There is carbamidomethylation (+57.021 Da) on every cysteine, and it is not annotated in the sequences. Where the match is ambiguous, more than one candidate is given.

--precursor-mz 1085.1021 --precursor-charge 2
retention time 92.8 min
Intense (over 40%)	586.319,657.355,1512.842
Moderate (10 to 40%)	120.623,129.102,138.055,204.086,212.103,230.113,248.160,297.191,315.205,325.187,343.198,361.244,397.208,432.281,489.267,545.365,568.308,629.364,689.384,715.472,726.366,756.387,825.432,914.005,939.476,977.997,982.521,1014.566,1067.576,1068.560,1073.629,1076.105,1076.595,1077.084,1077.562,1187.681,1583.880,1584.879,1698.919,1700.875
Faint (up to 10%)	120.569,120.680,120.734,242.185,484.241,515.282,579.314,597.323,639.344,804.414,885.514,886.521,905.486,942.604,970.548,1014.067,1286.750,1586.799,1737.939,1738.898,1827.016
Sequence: AASIKDAPEVNMNLGLIALTK [0.99]
Modifications: none
Molecular formula: C95H165N25O30S
Calculated monoisotopic mass: 2168.1875 Da
Explained intensity: 67%
Bonds covered: 16 of 20
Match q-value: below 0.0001
Order taken from the database: P8-E9, N13-L14, T20-K21
What each peak is: 1512.842: y14; 657.355: b7; 586.319: b6; 129.102: y1-H2O; 1698.919: y16; 432.281: y4; 325.187: b4-H2O; 1076.595: p-NH3 2+; 230.113: b3; 914.005: y17 2+; 1584.879: y15 M+1; 1583.880: y15; 1187.681: y11; 248.160: y2; 982.521: b10; 397.208: internal-APEV; 715.472: y7; 361.244: y3; 343.198: b4; 1076.105: p-H2O 2+; 315.205: a4; 756.387: b15 2+; 545.365: y5; 212.103: b3-H2O; 1014.566: y19 2+ M+1; 568.308: b6-H2O; 1073.629: y10; 629.364: a7; 804.414: b16-NH3 2+; 1827.016: y17; 1286.750: y12; 970.548: y18 2+; 942.604: y9; 242.185: internal-IK; 905.486: y17-NH3 2+; 1014.067: y19 2+; 639.344: b7-H2O; 1737.939: b17

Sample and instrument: Protease used: trypsin. Spectra from Orbitrap Exploris 480, fragmentation method HCD.